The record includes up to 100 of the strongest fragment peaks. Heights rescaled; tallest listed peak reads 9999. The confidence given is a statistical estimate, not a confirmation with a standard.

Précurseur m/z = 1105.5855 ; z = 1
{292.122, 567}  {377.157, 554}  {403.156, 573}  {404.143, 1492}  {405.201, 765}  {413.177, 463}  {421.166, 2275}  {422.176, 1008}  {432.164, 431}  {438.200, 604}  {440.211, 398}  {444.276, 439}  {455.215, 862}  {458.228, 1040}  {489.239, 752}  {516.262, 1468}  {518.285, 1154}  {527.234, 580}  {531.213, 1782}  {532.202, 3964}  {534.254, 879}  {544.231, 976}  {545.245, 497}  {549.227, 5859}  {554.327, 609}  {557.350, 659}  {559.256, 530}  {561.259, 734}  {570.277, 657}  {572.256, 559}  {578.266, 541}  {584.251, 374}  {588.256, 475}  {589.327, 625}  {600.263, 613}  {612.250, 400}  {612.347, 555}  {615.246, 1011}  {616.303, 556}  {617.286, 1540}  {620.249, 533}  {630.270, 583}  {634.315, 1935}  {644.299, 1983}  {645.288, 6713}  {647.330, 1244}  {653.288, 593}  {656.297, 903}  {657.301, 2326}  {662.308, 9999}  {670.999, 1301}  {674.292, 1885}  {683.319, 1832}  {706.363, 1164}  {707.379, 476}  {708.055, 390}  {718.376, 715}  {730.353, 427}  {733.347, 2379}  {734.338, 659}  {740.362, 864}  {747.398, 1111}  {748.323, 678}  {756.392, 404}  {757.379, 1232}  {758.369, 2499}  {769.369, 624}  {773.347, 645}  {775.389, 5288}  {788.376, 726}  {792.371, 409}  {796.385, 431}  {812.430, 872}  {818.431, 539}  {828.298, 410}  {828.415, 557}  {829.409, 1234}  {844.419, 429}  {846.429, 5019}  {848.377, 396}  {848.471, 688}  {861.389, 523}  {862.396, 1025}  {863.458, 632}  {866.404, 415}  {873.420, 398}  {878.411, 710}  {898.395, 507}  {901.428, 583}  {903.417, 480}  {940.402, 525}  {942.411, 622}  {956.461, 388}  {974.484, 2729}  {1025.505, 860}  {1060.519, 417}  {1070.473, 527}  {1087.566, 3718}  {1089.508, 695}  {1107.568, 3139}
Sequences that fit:
1) QEYQIIAQI: 99%
Molecular formula: C50H80N12O16; Cleavages seen: 7 of 8; Protein match: V-set and immunoglobulin domain-containing protein 4 (VSIG4, Q9Y279); Observed mass: 1104.578 Da; Residues whose order the peaks leave open: Q1-E2
Fragment annotation:
ion	m/z
internal YQ	292.122
b3	421.166
b3 isotope	422.176
y4	444.276
internal YQII	518.285
b4-18	531.213
b4-17	532.202
internal EYQI	534.254
b4	549.227
y5	557.350
a5	634.315
b5-18	644.299
b5-17	645.288
b5	662.308
a6	747.398
b6-18	757.379
b6-17	758.369
b6	775.389
a7	818.431
b7-18	828.415
b7-17	829.409
b7	846.429
y7	848.471
b8-18	956.461
b8	974.484
p-18	1087.566

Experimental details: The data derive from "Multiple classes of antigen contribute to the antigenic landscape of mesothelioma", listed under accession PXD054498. organism=Homo sapiens. Recorded for this sample: material: pleural effusion cells; clinical group: epithelioid malignant pleural mesothelioma; extract: HLA class I peptides (W6/32 immunoprecipitation). Protease treatment was omitted before the peptides were measured. Recorded on Bruker Daltonics timsTOF series.